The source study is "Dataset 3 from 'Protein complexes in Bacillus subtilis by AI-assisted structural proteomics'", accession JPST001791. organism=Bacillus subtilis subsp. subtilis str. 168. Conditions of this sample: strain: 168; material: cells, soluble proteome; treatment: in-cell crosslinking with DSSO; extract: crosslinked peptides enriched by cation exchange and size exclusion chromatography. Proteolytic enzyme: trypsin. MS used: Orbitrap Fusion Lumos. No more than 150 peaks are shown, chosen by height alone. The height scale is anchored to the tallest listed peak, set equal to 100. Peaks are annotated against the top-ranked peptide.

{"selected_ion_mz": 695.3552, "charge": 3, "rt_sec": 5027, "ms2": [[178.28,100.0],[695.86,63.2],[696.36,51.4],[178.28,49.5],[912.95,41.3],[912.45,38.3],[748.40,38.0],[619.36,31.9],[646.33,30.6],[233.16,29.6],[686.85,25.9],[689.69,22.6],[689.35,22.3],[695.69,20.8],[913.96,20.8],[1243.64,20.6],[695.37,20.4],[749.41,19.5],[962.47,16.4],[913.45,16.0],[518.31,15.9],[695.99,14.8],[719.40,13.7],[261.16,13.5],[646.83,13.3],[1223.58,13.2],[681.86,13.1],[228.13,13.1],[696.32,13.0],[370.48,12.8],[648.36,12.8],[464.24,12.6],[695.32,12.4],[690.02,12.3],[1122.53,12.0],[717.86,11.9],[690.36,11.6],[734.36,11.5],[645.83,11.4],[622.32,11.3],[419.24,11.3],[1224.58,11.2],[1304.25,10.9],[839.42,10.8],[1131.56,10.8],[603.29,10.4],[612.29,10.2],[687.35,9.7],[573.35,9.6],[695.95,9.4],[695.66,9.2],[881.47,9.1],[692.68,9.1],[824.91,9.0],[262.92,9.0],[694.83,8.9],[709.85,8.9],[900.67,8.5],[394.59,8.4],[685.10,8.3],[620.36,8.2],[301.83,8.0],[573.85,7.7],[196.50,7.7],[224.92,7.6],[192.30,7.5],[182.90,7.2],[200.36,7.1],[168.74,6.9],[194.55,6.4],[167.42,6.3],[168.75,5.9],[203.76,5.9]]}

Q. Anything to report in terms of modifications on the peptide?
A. None to report.

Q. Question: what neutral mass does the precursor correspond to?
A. 2083.044 Da, calculated as (m/z − 1.00728) × 3.

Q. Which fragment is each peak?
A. 419.24 -> y3, 518.31 -> y4, 619.36 -> y5, 748.40 -> y6, 717.86 -> y12 2+, 912.45 -> y15 2+, 261.16 -> b2, 1122.53 -> b9, 1223.58 -> b10, 612.29 -> b10 2+, 603.29 -> b10-H2O 2+, 233.16 -> a2, 689.35 -> parent-H2O 3+, 620.36 -> y5 13C, 689.69 -> parent-H2O 3+ 13C, 690.02 -> parent-H2O 3+ 13C2, 690.36 -> parent-H2O 3+ 13C3, 749.41 -> y6 13C, 912.95 -> y15 2+ 13C, 913.45 -> y15 2+ 13C2, 913.96 -> y15 2+ 13C3, 1224.58 -> b10 13C

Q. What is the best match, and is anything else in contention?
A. FLFELHDGYTIETVLMR
Chance of being right: 99%
Probable second peptide in the scan: GAVADEFGWTTEVAALTESK/3 at m/z 694.67, with 228.13 -> b3, 464.24 -> y4, 648.36 -> y6, 719.40 -> y7